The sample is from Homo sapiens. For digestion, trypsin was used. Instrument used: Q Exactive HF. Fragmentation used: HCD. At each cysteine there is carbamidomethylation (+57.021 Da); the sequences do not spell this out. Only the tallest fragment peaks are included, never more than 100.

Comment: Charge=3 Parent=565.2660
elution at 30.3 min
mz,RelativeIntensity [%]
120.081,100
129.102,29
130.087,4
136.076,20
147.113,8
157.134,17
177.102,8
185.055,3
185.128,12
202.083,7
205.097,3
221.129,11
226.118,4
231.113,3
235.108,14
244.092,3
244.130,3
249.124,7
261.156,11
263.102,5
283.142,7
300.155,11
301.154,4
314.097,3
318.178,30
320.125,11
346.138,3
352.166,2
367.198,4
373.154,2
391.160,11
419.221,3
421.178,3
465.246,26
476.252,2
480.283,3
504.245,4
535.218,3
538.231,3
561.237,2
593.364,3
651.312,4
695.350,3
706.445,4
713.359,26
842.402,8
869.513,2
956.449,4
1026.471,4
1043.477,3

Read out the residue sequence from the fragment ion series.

Given a precursor m/z of 565.2660 and a charge of 3+, the neutral mass equals 1692.776 Da.

Stepping through the y ions from the C-terminus, beginning from water plus a proton (19.018):
y1 147.113: +128.095 = K
y2 261.156: +114.043 = N
y3 318.178: +57.022 = G
y4 465.246: +147.068 = F
y6 713.359: +248.113 = a gap (could be F + T, in either order)
y7 842.402: +129.043 = E
y8 956.449: +114.047 = N
y9 1043.477: +87.028 = S
From the last y ion up to MH+: 650.31 = unidentified residues

b-ion series, N-terminus onward, starting at 1.007 (a proton):
b2 185.128: +184.121 = a gap (could be A + L/I, in either order)
b3 300.155: +115.027 = D
b5 504.245: +204.090 = a gap (could be F + G, in either order)
b6 651.312: +147.067 = F

Reading, N- to C-terminus: <184.121>D<204.090>FSNE<248.113>FGNK (unresolved stretches are given as masses).

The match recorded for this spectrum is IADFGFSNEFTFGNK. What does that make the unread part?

- IA: calculated 184.121, observed 184.121
- FG: calculated 204.090, observed 204.090
- FT: calculated 248.116, observed 248.113
Peptide mass: 1692.778 Da (calculated).

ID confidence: confident
What each peak is: immonium F = 120.081, y3 = 318.178, y1-H2O = 129.102, y6 = 713.359, y4 = 465.246, a2 = 157.134, internal-FS = 235.108, b2 = 185.128, b3 = 300.155, internal-FT-CO = 221.129, internal-NEF = 391.160, internal-DFG = 320.125, y2 = 261.156, y7 = 842.402, y1 = 147.113, internal-FG-CO = 177.102, internal-SN = 202.083, internal-FT = 249.124, internal-DF = 263.102, b5 = 504.245, y8 = 956.449, y1-NH3 = 130.087, b6 = 651.312, y3-NH3 = 301.154, y9 = 1043.477, internal-NE = 244.092, internal-FG = 205.097, y6-H2O = 695.350, internal-FT-H2O = 231.113, y2-NH3 = 244.130, a5 = 476.252, internal-FGF = 352.166